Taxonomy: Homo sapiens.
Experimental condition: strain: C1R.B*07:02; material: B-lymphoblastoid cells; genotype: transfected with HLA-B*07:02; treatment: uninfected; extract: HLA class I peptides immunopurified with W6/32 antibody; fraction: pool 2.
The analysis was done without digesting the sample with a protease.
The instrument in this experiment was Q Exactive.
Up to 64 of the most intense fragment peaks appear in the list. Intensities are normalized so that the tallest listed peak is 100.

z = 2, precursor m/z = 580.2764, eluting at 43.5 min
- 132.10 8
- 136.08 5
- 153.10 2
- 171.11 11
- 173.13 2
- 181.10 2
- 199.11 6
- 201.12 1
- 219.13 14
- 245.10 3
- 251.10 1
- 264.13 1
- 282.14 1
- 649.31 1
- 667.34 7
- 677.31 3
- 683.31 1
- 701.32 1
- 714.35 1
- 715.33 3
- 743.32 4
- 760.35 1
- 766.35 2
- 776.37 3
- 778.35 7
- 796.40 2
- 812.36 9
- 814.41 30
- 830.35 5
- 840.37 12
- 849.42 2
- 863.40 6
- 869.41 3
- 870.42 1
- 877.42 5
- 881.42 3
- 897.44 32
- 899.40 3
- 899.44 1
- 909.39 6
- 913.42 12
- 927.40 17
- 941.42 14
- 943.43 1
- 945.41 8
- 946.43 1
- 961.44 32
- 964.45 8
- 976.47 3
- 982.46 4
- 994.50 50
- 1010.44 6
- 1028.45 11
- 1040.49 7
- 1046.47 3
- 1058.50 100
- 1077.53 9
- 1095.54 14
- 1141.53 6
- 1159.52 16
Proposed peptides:
1) TPM(ox)FREYSL (99%)
Molecular formula: C52H78N12O16S; Monoisotopic mass: 1158.5379 Da; Bonds covered: 8 of 8; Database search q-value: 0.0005; Protein: Serine hydroxymethyltransferase, mitochondrial (SHMT2, P34897); Protein positions: 344-352; Organism: Homo sapiens; Observed mass: 1158.538 Da
Peak annotations:
- 1058.50: y8
- 994.50: y8-CH4SO
- 961.44: y7
- 897.44: y7-CH4SO
- 814.41: y6
- 941.42: b7
- 219.13: y2
- 913.42: a7
- 840.37: int(PM(ox)FREY)
- 1028.45: b8
- 171.11: a2
- 132.10: y1
- 964.45: b8-CH4SO
- 1040.49: y8-H2O
- 778.35: b6
- 667.34: y5
- 1010.44: b8-H2O
- 199.11: b2
- 877.42: b7-CH4SO
- 136.08: Imm-Y
- 245.10: int(PM(ox))
- 677.31: int(PM(ox)FRE)
- 796.40: y6-H2O
- 181.10: b2-H2O
- 251.10: int(YS)
- 649.31: b5
- 201.12: y2-H2O
- 282.14: b3-CH4SO
- 714.35: b6-CH4SO
- 943.43: y7-H2O
- 760.35: b6-H2O